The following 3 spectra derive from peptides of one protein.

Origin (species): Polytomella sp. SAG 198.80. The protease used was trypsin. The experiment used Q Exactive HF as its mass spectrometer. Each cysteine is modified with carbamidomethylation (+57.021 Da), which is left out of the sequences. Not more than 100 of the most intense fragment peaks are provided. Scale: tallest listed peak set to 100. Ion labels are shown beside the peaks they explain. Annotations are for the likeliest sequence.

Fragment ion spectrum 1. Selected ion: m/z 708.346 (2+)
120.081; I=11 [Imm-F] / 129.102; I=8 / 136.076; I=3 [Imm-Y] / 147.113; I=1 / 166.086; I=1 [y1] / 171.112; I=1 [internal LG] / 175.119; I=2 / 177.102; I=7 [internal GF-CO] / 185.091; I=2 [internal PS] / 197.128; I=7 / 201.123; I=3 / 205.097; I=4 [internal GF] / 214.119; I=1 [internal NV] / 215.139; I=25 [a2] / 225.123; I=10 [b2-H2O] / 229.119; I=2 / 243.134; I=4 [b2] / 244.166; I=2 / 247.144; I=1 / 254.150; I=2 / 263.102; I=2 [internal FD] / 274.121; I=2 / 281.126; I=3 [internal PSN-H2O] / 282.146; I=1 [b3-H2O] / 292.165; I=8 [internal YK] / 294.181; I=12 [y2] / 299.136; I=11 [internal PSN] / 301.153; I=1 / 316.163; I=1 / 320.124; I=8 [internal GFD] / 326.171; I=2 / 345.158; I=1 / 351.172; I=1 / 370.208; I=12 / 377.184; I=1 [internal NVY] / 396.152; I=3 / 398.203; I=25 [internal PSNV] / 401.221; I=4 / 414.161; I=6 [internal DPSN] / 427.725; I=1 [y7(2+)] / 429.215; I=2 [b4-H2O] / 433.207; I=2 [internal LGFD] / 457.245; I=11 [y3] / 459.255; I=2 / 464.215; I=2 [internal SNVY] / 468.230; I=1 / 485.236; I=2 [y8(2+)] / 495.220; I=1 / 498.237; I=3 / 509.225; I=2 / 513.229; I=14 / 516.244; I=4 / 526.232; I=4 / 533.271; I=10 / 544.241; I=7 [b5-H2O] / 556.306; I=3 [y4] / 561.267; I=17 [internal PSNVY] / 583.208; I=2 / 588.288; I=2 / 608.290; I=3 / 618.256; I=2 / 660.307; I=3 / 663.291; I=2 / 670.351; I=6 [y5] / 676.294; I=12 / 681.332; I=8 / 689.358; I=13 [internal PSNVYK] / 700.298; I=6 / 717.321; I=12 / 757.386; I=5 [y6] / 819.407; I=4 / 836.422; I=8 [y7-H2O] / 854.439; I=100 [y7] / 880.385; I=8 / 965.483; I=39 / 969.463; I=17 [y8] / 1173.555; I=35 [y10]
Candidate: ELGFDPSNVYKF
Est. probability: 99%

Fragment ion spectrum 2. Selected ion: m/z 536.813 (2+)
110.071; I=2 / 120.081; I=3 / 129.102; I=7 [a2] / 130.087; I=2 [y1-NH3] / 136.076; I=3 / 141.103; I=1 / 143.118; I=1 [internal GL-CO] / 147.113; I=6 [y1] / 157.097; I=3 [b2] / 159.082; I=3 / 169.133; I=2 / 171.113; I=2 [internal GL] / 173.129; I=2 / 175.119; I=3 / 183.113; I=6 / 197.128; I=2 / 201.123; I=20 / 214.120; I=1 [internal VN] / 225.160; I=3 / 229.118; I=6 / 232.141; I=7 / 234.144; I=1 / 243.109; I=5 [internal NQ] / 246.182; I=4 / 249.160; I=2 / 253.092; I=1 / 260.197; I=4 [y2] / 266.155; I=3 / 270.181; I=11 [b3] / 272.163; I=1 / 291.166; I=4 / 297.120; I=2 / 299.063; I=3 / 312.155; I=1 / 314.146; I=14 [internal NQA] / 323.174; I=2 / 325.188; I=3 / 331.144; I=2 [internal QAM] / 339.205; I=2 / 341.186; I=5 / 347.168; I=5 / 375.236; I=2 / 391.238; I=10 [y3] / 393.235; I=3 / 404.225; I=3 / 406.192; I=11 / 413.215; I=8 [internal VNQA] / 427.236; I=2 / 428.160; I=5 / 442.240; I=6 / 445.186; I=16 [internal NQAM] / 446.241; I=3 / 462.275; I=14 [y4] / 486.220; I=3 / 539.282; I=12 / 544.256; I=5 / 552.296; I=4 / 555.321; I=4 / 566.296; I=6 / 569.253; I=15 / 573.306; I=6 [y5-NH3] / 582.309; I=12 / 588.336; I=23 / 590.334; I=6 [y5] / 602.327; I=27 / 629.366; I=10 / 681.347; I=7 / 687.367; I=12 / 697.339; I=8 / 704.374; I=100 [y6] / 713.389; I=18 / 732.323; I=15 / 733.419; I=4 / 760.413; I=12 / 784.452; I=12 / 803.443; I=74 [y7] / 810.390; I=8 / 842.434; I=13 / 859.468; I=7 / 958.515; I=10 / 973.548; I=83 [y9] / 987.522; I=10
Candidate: VGLVNQAMIK
Est. probability: 99%

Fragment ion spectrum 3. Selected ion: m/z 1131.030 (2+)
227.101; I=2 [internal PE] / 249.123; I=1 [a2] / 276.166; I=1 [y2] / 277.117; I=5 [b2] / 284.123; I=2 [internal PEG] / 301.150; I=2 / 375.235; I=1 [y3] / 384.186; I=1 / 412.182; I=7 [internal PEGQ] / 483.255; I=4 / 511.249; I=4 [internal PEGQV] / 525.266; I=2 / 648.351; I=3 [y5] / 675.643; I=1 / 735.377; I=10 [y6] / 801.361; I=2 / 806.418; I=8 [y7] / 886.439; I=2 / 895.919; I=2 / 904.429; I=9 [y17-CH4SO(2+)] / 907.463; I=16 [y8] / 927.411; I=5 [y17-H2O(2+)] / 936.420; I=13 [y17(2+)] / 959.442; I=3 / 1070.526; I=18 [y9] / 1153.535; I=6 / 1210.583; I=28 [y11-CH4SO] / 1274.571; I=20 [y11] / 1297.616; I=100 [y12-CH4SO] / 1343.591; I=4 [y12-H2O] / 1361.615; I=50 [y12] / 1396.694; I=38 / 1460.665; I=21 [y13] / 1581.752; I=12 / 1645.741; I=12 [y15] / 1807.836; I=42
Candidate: FELPEGQVSGM(+15.99)YTASCLVTR
Est. probability: 99%

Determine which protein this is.
NADH-cytochrome b5 reductase (PPAR00522_LOCUS2090, A0A7S0ULK4, Polytomella parva).

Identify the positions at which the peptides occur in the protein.
FELPEGQVSGMYTASCLVTR (64-83), VGLVNQAMIK (230-239), ELGFDPSNVYKF (282-293).

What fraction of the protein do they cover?
42 of 293 residues, which is 14%.